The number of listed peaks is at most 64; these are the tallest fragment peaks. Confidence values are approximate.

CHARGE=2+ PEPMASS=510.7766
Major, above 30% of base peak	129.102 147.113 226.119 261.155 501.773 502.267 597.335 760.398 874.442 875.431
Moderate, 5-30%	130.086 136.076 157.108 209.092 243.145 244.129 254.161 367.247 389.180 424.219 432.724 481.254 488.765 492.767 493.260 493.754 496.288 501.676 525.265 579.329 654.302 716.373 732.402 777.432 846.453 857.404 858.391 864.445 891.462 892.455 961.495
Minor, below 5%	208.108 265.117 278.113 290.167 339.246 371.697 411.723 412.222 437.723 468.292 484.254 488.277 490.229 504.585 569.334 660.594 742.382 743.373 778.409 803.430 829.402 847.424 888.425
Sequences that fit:
1. RPIETYNK, probability 99%
PTMs: none | Molecular formula: C45H73N13O14 | Error: -1.3 ppm | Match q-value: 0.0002 | From protein: Pre-mRNA-splicing factor cwf11 (cwf11, O94508) | Location: 897-904
Peak identities:
y1: 147.113
y2: 261.155
y3: 424.219
y4: 525.265
y7: 864.445
y7++: 432.724
b2: 254.161
b3: 367.247
b4: 496.288
b5: 597.335
b6: 760.398
b7: 874.442
b7++: 437.723
y1-H2O: 129.102
y1-NH3: 130.086
y2-H2O: 243.145
y2-NH3: 244.129
y7-NH3: 847.424
b5-H2O: 579.329
b5-H2O++: 290.167
b6-H2O: 742.382
b6-NH3: 743.373
b6-H2O++: 371.697
a4: 468.292
a6: 732.402
prec-H2O++: 501.773
prec-NH3++: 502.267
internal TY: 265.117
internal YN: 278.113
imm(Y): 136.076

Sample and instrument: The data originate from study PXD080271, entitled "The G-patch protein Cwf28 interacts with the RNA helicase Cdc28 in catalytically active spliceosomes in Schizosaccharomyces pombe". The sample material stems from Schizosaccharomyces pombe. The study asks which proteins associate with the essential fission yeast G-patch protein Cwf28, to place it within the spliceosome. Native Cwf28-containing complexes were isolated by tandem affinity purification from a TAP-tagged strain and identified by LC-MS/MS. Two biological replicates were each measured in technical duplicate, with no control pulldown. Sample details: strain: h- cwf28-TAP::KanMX4; genotype: Cwf28 C-terminally TAP-tagged; material: tandem affinity purification eluate from cells; treatment: bait: Cwf28-TAP; medium: YE + 5S, 32 °C; extract: tandem affinity purification, tryptic digest. Digestion was done with trypsin. Fragmentation: HCD; instrument: LTQ Orbitrap Elite.